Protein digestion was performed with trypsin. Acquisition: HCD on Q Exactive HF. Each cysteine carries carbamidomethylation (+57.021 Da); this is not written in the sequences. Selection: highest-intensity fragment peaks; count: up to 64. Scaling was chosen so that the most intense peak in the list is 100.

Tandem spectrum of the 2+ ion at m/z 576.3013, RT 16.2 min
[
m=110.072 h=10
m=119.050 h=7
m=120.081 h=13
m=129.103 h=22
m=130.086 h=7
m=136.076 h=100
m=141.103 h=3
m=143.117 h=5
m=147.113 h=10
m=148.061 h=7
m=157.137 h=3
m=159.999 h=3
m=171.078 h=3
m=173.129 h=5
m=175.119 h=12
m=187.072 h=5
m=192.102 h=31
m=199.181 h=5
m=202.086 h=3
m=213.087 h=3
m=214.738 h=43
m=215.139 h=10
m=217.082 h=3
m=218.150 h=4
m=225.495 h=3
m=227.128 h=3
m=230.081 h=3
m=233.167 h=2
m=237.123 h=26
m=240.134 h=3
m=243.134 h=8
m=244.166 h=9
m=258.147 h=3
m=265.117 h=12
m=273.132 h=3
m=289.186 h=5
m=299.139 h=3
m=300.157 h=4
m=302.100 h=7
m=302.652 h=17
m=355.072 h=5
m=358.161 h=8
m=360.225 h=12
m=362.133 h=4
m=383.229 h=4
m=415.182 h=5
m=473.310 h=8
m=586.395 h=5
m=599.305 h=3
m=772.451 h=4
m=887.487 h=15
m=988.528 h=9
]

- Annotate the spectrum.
  * 147.113 = y(1) +K
* 218.150 = y(2) +A
* 289.186 = y(3) +A
* 360.225 = y(4) +A
* 473.310 = y(5) +I
* 586.395 = y(6) +L
* 772.451 = y(8) +DA
* 887.487 = y(9) +D
* 988.528 = y(10) +T
* 265.117 = b(2) +YT
* 129.103 = y(1)-H2O
* 130.086 = y(1)-NH3
* 362.133 = b(3)-H2O
* 237.123 = a(2)
* 187.072 = int. DA
* 217.082 = int. TD
* 300.157 = int. DAL
* 302.100 = int. DDA
* 415.182 = int. DDAL
* 136.076 = immonium Y

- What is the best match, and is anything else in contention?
  1. YTDDALIAAAK (prob. 0.99)